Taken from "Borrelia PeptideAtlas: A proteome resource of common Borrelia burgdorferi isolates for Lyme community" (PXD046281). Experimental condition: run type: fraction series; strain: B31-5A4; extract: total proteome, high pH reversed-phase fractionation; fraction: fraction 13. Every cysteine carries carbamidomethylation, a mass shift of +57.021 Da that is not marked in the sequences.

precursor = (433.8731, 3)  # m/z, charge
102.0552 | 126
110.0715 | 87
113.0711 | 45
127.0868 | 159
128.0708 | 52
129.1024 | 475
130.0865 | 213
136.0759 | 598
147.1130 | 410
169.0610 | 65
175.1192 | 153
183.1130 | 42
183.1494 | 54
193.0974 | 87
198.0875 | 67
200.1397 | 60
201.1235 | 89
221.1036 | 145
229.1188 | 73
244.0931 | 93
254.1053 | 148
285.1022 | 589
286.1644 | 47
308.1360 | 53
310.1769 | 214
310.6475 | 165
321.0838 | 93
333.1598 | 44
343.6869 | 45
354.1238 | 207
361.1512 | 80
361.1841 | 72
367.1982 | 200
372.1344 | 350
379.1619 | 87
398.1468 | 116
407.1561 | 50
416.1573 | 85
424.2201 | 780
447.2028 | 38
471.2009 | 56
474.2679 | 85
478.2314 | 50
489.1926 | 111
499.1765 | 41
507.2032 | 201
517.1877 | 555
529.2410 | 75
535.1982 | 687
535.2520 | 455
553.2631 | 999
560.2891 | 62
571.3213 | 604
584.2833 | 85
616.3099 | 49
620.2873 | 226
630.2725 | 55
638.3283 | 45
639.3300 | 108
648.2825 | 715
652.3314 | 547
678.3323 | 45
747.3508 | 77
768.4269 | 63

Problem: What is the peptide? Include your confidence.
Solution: M[Oxidation]HSYIVEGGYK - very strong, 99%

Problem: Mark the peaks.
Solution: y_5 = 553.2631, y_4 = 424.2201, b_5 = 648.2825, b_4 = 535.1982, immonium Y = 136.0759, b_2 = 285.1022, b_4-H2O = 517.1877, y_6 = 652.3314, y_1-H2O = 129.1024, y_5-H2O = 535.2520, y_1 = 147.1130, b_3 = 372.1344, a_5 = 620.2873, y_2 = 310.1769, y_1-NH3 = 130.0865, b_3-H2O = 354.1238, a_4 = 507.2032, y_3 = 367.1982, b_2-CH4SO = 221.1036, immonium E = 102.0552, int(EGG) = 244.0931, int(VE-CO) = 201.1235, immonium H = 110.0715, b_5-CH4SO = 584.2833, b_6 = 747.3508, int(VE) = 229.1188, b_4-CH4SO = 471.2009, b_5-H2O = 630.2725, b_3-CH4SO = 308.1360, int(EGGY) = 407.1561